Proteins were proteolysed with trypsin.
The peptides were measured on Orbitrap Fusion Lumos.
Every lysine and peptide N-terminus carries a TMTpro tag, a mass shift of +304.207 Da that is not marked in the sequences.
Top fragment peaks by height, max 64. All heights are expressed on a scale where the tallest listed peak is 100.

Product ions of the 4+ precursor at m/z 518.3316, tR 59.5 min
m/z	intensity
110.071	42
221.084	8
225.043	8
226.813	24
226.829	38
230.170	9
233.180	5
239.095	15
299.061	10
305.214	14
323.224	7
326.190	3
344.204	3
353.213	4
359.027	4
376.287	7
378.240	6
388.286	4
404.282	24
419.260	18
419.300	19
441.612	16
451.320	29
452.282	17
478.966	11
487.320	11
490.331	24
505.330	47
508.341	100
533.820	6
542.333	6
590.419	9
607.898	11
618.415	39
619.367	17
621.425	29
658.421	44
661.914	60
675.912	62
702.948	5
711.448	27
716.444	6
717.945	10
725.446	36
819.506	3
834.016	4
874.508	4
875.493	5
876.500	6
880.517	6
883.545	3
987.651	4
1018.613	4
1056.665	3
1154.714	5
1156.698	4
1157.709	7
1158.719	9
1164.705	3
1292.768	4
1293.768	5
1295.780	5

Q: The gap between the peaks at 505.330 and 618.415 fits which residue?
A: For a gap of 113.085, the match is leucine or isoleucine (L/I), with residue mass 113.084.

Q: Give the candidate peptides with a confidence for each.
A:
  VTIHTARPGIVIGK | 99%

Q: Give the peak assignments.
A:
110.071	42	imm(H)
221.084	8	?
225.043	8	?
226.813	24	?
226.829	38	?
230.170	9	?
233.180	5	?
239.095	15	?
299.061	10	?
305.214	14	intact tag
323.224	7	?
326.190	3	?
344.204	3	?
353.213	4	?
359.027	4	?
376.287	7	a1
378.240	6	b4++
388.286	4	?
404.282	24	b1
419.260	18	?
419.300	19	?
441.612	16	?
451.320	29	y1
452.282	17	?
478.966	11	?
487.320	11	b2-H2O
490.331	24	y2-H2O
505.330	47	b2
508.341	100	y2
533.820	6	b7-NH3++
542.333	6	b7++
590.419	9	a3
607.898	11	y9++
618.415	39	b3
619.367	17	b9++
621.425	29	y3
658.421	44	y10++
661.914	60	?
675.912	62	b10++
702.948	5	?
711.448	27	?
716.444	6	b11-H2O++
717.945	10	y11-H2O++
725.446	36	b11++
819.506	3	?
834.016	4	y13++
874.508	4	?
875.493	5	?
876.500	6	?
880.517	6	?
883.545	3	?
987.651	4	y7
1018.613	4	?
1056.665	3	?
1154.714	5	?
1156.698	4	?
1157.709	7	?
1158.719	9	?
1164.705	3	?
1292.768	4	?
1293.768	5	?
1295.780	5	?

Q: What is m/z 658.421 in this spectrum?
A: The peak at m/z 658.421 comes from y10++, that is, the last 10 residues (TARPGIVIGK), charge 2+.

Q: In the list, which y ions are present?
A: y1, y2, y3, y7, y9, y10 and y13.

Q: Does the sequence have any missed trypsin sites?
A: The peptide contains none.